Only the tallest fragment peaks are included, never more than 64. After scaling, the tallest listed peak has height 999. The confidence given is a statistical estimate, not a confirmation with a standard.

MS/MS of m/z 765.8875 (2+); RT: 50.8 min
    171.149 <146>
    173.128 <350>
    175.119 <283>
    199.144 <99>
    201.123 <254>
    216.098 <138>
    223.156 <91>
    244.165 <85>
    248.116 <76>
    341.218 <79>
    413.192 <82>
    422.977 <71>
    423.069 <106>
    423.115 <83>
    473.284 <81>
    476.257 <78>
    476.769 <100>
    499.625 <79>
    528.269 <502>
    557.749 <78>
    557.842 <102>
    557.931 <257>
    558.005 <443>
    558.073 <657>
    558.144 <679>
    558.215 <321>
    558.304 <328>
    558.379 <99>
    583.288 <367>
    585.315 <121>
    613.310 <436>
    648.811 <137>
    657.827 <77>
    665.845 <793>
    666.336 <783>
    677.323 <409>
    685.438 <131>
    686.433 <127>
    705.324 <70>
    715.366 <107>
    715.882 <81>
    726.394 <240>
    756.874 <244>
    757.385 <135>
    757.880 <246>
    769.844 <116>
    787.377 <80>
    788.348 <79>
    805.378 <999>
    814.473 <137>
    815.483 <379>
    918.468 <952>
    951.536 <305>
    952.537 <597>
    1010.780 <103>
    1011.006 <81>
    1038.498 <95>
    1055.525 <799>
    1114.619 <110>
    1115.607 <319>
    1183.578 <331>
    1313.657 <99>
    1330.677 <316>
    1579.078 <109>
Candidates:
1. SIFQHIQSAQSQ[Deamidated]R, probability 0.60
2. SIFQHIQSAQ[Deamidated]SQR, probability 0.40
Protein: Thyroid hormone receptor-associated protein 3 (THRAP3, Q9Y2W1) | Protein positions: 609-621 | Neutral mass: 1529.760 Da
Assignments (top candidate): a2 = 173.128 | y1 = 175.119 | b2 = 201.123 | int QS = 216.098 | int FQH = 413.192 | b4 = 476.257 | y9^2 = 528.269 | y10-H2O^2 = 583.288 | a5 = 585.315 | b5 = 613.310 | y6 = 677.323 | b6 = 726.394 | parent-H2O^2 = 756.874 | parent-NH3^2 = 757.385 | y7-H2O = 787.377 | y7-NH3 = 788.348 | y7 = 805.378 | y8 = 918.468 | y9-NH3 = 1038.498 | y9 = 1055.525 | y10 = 1183.578

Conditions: This one is from Homo sapiens. Recorded for this sample: strain: NB4; material: cells; medium: RPMI-1640; method: label-free nanoLC-MS/MS, Q Exactive, Top10 HCD. The peptides result from digestion with trypsin. Ions fragmented via HCD.